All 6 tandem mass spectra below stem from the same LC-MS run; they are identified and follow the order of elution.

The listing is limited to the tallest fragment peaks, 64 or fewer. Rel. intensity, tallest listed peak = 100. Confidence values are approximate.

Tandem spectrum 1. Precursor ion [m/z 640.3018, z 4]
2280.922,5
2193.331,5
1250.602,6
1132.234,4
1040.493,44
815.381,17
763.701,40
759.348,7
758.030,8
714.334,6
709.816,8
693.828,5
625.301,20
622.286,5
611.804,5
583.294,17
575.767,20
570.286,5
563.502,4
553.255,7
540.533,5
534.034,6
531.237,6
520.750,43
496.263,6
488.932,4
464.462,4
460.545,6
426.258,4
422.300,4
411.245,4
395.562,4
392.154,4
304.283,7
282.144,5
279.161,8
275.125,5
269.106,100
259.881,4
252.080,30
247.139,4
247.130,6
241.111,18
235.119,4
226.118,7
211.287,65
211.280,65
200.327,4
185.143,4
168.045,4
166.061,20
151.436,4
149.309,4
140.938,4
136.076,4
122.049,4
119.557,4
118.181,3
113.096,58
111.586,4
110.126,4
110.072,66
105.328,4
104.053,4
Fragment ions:
104.053,Imm-M
110.072,Imm-H
136.076,Imm-Y
226.118,int(PQ)
235.119,int(HP)
241.111,a2
247.130,int(HH-CO)
269.106,b2
275.125,int(HH)
496.263,y4
520.750,y9^2
570.286,y10^2
583.294,y5
709.816,b12^2
714.334,y6
759.348,b13^2
763.701,y20^3
815.381,y7
1040.493,y9
Putative IDs:
#1 MHPNYGHGHHIHVPQTMSSHPR picked at isotope +1 - strong
Molecular formula: C110H161N39O29S2 | Theoretical neutral mass: 2556.1764 Da | Protein's organism: Homo sapiens

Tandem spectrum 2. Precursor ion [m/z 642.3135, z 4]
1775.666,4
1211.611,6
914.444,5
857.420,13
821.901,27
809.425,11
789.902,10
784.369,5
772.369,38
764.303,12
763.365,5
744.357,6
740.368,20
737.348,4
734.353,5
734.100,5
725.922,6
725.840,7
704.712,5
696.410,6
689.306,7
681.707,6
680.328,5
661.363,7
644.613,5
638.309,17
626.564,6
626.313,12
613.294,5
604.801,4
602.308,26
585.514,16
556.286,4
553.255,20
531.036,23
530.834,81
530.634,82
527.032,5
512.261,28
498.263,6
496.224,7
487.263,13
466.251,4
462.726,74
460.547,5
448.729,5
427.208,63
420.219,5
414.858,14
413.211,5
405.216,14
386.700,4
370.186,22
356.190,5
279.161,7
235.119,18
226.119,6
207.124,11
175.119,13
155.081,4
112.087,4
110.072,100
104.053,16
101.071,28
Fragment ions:
101.071,Imm-Q
104.053,Imm-M
110.072,Imm-H
112.087,Imm-R-NH3
155.081,int(GP)
175.119,y1
370.186,b6^2
420.219,y4
427.208,b7^2
462.726,b8^2
512.261,b9^2
602.308,b5
604.801,b12^2
626.313,precursor-CH4SO^4
626.564,precursor-CH4SO^4+i
661.363,y6
740.368,y16-CH4SO^2
763.365,y16-H2O^2
772.369,y16^2
789.902,y17-CH4SO^2
821.901,y17^2
857.420,y18^2
914.444,y19^2
1211.611,y12
Putative IDs:
#1 RNISMHNAVGGAM(+15.99)TGPGTHQLSSAR - strong
Molecular formula: C103H172N38O35S2 | Theoretical neutral mass: 2565.2289 Da | Precursor error: -1.5 ppm | Protein's organism: Homo sapiens

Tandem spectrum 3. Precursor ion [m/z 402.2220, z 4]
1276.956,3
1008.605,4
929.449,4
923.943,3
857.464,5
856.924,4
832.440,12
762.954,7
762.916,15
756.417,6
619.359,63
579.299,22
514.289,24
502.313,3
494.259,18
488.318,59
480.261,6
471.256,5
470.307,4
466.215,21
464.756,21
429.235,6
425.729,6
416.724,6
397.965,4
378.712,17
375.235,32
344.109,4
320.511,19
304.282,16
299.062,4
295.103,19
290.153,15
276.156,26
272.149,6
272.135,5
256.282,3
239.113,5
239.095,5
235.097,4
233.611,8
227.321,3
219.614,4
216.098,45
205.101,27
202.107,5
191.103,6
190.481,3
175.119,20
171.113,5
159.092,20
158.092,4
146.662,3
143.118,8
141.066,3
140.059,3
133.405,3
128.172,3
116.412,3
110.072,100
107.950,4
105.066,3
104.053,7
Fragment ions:
104.053,Imm-M
110.072,Imm-H
143.118,int(GL-CO)
158.092,y1-NH3
171.113,int(GL)
175.119,y1
205.101,b3^2
233.611,b4^2
239.113,int(TH)
272.135,b2
290.153,b5^2
375.235,y3
378.712,y6^2
397.965,precursor-NH3^4
416.724,b8-H2O^2
425.729,b8^2
429.235,y7^2
464.756,y8^2
466.215,b4
470.307,y4-H2O
488.318,y4
494.259,b9^2
514.289,y9^2
579.299,b5
619.359,y5
756.417,y6
832.440,b8-H2O
857.464,y7
Putative IDs:
#1 DRHGLVATHMLTVR - very strong
Molecular formula: C68H116N24O19S | Theoretical neutral mass: 1604.8569 Da | Precursor error: +1.2 ppm | Protein's organism: Homo sapiens

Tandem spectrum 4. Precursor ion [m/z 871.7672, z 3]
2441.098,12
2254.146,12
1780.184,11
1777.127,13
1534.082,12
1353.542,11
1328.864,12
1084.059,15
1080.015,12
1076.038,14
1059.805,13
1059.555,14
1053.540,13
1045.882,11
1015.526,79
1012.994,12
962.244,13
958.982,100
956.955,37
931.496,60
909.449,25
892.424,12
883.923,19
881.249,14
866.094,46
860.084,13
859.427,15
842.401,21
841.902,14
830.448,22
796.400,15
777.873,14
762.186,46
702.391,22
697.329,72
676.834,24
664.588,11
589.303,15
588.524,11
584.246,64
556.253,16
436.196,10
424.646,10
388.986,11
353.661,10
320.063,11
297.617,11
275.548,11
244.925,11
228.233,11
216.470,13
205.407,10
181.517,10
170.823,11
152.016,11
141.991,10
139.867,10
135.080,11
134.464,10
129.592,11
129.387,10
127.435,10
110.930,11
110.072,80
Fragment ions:
110.072,Imm-H
556.253,a5
584.246,b5
589.303,y5
676.834,b12^2
697.329,b6
702.391,y6
777.873,b14^2
796.400,b7
830.448,y7
841.902,b15^2
842.401,b15^2+i
866.094,precursor-NH3^3
892.424,b16^2
909.449,y16^2
931.496,y8
958.982,y17^2
1012.994,b18^2
1015.526,y18^2
1053.540,b9
1059.555,y9
1084.059,y19^2
2254.146,y20
Putative IDs:
#1 (-17.03)-QFTSHLVTRPSDMAQTQLQSQAR - very strong
Molecular formula: C110H177N35O37S | Theoretical neutral mass: 2612.2765 Da | Precursor error: +1.2 ppm | Protein's organism: Homo sapiens

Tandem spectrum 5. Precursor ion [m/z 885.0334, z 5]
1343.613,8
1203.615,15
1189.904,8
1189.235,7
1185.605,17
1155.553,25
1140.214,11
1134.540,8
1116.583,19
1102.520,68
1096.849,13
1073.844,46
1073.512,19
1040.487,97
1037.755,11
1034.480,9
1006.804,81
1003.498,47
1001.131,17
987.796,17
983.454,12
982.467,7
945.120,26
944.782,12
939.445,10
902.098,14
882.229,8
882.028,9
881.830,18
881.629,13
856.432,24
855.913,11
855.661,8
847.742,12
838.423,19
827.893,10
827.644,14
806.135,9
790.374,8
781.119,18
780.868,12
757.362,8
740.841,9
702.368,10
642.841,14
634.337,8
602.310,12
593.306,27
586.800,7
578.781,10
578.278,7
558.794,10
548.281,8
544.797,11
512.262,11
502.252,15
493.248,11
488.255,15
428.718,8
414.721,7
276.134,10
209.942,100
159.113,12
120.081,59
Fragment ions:
120.081,Imm-F
276.134,b2
428.718,b8^2
493.248,b9-H2O^2
502.252,b9^2
512.262,b4
548.281,y4
558.794,b10^2
578.278,y10^2
593.306,b11-H2O^2
602.310,b11^2
642.841,b12-H2O^2
702.368,b13^2
740.841,y13^2
757.362,b7
790.374,y14^2
838.423,b8-H2O
847.742,y23^3
856.432,b8
881.629,precursor-NH3^5
881.830,precursor-NH3^5+i
882.028,precursor-NH3^5+2i
882.229,precursor-NH3^5+3i
902.098,y24^3
944.782,y25^3
945.120,y25^3+i
987.796,y26^3
1003.498,b9
1006.804,y27^3
1040.487,y28^3
1073.512,y29^3
1073.844,y29^3+i
1102.520,y30^3
1116.583,b10
1140.214,y31^3
1155.553,y10
1185.605,b11-H2O
1189.235,y32^3
1203.615,b11
1343.613,y12
Putative IDs:
#1 FQHVGTSVFLSVTGEQYGSPIRGQHEVHGMPSANTHNTWK - strong
Molecular formula: C195H290N58O59S | Theoretical neutral mass: 4420.1196 Da | Precursor error: +2.5 ppm | Protein's organism: Homo sapiens

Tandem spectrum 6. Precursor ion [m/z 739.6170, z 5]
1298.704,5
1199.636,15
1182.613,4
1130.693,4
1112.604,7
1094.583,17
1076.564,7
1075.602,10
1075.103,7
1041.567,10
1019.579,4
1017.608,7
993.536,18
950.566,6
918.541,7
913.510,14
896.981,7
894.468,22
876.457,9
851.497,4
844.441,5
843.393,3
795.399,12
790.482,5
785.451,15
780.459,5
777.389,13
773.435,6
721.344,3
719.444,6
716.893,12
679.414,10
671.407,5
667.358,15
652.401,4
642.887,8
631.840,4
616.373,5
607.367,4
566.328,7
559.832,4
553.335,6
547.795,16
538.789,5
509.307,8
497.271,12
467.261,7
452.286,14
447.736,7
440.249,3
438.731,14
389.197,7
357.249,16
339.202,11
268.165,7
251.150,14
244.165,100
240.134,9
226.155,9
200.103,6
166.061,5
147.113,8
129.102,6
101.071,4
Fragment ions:
101.071,Imm-Q
129.102,y1-H2O
147.113,y1
200.103,int(AQ)
226.155,y2-H2O
240.134,int(PAA)
244.165,y2
251.150,b2
268.165,int(LPG)
339.202,int(PAAV)
357.249,y3
389.197,b8-H2O^2
438.731,b9-H2O^2
447.736,b9^2
452.286,int(PAAVL)
467.261,int(PGLAQ)
497.271,b10^2
538.789,b11-H2O^2
547.795,b11^2
566.328,int(PGLAQV)
631.840,b13^2
667.358,b14^2
671.407,y6
716.893,b15^2
773.435,b16^2
777.389,b8-H2O
785.451,y7
795.399,b8
876.457,b9-H2O
894.468,b9
913.510,y8
993.536,b10
1041.567,y9
1075.103,y21^2
1075.602,y21^2+i
1076.564,b11-H2O
1094.583,b11
1112.604,y10
1182.613,y11-NH3
1199.636,y11
1298.704,y12
Putative IDs:
#1 IHPSTASTVVTPAAVLPGLAQVITAVSAQQNSNLIPK - very strong
Molecular formula: C164H277N45O51 | Theoretical neutral mass: 3693.0465 Da | Precursor error: +0.6 ppm | Protein's organism: Homo sapiens

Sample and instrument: Species: Homo sapiens. Sample details: strain: U2OS; material: cells; extract: SUMO-modified peptides enriched; method: Q Exactive HF, fractionated; fraction: fraction 6. The digest was prepared with trypsin. Fragmentation mode: HCD.